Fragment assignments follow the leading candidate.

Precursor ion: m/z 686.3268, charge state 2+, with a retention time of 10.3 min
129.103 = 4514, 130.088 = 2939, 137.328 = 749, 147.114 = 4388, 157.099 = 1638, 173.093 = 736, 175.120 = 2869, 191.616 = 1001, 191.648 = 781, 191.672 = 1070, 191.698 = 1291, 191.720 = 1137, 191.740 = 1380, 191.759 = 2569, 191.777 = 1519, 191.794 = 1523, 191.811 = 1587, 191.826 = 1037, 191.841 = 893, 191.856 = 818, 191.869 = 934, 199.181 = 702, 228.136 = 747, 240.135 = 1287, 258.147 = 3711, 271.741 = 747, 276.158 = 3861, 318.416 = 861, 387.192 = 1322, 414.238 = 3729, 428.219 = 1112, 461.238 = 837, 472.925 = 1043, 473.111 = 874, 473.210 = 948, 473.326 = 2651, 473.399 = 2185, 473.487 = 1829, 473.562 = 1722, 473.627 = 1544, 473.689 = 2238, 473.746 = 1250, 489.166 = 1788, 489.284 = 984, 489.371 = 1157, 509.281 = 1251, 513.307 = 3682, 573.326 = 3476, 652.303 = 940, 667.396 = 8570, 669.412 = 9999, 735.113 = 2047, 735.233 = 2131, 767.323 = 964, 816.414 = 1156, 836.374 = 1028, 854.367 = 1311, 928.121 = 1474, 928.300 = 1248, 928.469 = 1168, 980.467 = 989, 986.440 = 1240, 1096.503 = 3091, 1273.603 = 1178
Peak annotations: nothing assigned
Sequences that fit: unidentified
Measured neutral mass: 1370.639 Da

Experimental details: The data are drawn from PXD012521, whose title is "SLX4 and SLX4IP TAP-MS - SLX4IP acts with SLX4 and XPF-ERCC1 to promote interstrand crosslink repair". Species sampled: Homo sapiens. enzyme=trypsin. Instrument: Q Exactive, HCD.